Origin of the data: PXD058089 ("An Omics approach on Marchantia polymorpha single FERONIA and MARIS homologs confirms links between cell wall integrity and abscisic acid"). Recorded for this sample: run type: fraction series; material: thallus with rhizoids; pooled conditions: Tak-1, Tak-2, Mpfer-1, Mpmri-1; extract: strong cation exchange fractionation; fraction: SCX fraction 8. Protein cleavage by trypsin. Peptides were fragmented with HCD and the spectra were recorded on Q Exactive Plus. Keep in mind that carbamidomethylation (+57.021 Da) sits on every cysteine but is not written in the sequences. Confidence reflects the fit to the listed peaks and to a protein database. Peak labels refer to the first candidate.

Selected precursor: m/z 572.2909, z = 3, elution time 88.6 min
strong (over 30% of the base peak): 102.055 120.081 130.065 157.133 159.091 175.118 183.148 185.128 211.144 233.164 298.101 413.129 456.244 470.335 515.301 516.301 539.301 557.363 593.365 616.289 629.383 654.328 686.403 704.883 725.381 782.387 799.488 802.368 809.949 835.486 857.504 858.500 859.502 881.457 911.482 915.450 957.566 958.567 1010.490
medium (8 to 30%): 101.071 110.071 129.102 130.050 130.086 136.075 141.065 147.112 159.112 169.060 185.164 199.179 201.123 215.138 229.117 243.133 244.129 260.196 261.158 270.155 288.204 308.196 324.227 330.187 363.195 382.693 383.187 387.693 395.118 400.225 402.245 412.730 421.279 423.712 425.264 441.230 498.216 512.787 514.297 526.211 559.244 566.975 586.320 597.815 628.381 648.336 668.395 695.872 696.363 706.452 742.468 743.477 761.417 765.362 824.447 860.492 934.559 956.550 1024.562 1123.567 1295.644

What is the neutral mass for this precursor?
Subtract 1.00728 from the m/z and multiply the result by 3: 1713.851 Da.

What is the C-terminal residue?
Arginine [R].

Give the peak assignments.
[(175.118, "y1"), (425.264, "y3"), (539.301, "y4"), (270.155, "y4++"), (725.381, "y5"), (363.195, "y5++"), (824.447, "y6"), (412.730, "y6++"), (911.482, "y7"), (456.244, "y7++"), (1024.562, "y8"), (512.787, "y8++"), (586.320, "y9++"), (169.060, "b2-H2O"), (298.101, "b3-H2O"), (413.129, "b4-H2O"), (526.211, "b5-H2O"), (102.055, "a1"), (110.071, "H immonium"), (120.081, "F immonium"), (159.091, "W immonium")]

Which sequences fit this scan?
EGEDLFISVWNLHR
Match confidence: 0.99
Also possible: n/a

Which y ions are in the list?
y1, y3, y4, y5, y6, y7, y8 and y9.

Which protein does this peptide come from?
Cytochrome P450 (Mp_4g11500, A0AAF6B8U3), residues 495 to 508; the same sequence is also encoded elsewhere (other genes: 1).

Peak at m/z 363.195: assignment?
m/z 363.195 is labelled y5++, which refers to the last 5 residues (WNLHR), charge 2+.